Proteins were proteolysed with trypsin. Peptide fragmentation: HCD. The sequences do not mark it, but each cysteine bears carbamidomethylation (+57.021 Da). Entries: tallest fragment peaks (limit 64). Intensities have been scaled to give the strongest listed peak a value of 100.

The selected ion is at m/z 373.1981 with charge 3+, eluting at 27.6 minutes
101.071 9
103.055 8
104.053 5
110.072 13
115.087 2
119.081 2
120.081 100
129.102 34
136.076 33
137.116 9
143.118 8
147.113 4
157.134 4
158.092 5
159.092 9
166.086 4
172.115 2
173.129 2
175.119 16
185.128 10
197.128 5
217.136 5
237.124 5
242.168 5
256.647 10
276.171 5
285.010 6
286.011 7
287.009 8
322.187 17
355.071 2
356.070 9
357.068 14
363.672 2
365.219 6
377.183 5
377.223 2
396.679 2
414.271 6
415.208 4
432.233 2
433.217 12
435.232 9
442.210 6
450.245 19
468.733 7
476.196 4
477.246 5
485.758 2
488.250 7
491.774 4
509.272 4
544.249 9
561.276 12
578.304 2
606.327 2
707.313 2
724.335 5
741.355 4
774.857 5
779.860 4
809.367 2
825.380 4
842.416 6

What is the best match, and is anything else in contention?
#1 FKTYQQFR 99%

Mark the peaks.
120.081,imm. F
136.076,imm. Y
450.245,y3
322.187,y2
175.119,y1
433.217,y3-NH3
561.276,y4-NH3
101.071,imm. Q
842.416,y6
158.092,y1-NH3
477.246,y7-NH3²⁺
276.171,b2
724.335,y5-NH3
825.380,y6-NH3
578.304,y4
485.758,y7²⁺
432.233,y3-H2O

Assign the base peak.
The peak at m/z 120.081 comes from imm. F, that is, the immonium ion of phenylalanine.

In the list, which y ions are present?
y1, y2, y3, y4, y6 and y7.

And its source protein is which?
Structural maintenance of chromosomes protein 6 (SMC6, Q96SB8), residues 927 to 934.

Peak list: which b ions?
b2.